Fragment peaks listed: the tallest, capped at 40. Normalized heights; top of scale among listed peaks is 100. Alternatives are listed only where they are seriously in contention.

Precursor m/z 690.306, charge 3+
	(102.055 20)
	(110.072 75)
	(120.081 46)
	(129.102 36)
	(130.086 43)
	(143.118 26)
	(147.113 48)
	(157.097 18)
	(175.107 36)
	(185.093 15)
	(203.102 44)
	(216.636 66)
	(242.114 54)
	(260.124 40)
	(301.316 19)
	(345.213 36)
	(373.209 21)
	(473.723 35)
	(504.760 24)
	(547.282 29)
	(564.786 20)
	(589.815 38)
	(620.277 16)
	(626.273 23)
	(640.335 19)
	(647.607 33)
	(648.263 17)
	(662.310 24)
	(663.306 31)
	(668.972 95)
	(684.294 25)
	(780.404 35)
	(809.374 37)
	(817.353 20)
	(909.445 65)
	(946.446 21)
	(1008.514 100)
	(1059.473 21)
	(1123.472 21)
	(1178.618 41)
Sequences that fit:
1. (+42.01)-SFGRDM(+15.99)ELEHFDERDK | 90%
Modified residues: acetylation on the N-terminus and oxidation on M6; Cleavages seen: 5 of 15; Precursor neutral mass: 2067.896 Da
Ions assigned: {"102.055": "a1", "110.072": "H immonium", "120.081": "F immonium", "129.102": "y1-H2O", "130.086": "y1-NH3", "147.113": "y1", "473.723": "y7++", "547.282": "y4", "662.310": "y5", "668.972": "precursor-CH4SO+++", "684.294": "precursor-H2O+++", "809.374": "y6", "817.353": "b7-CH4SO", "946.446": "y7", "1059.473": "b9-CH4SO", "1123.472": "b9"}
Probable second peptide in the scan: TTGIVETHFTFK [z=2] - b2 203.102, b3 260.124, b4 373.209, y6 780.404, y7 909.445, y8 1008.514, y10 1178.618

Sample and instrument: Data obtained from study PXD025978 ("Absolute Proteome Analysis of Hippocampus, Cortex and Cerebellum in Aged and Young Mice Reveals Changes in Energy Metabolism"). The sample material stems from Mus musculus. Recorded for this sample: strain: C57BL/10J; extract: SDS lysate, MED FASP LysC and trypsin digest. Digestion: trypsin. For these measurements the instrument was Q Exactive HF and fragmentation was done by HCD.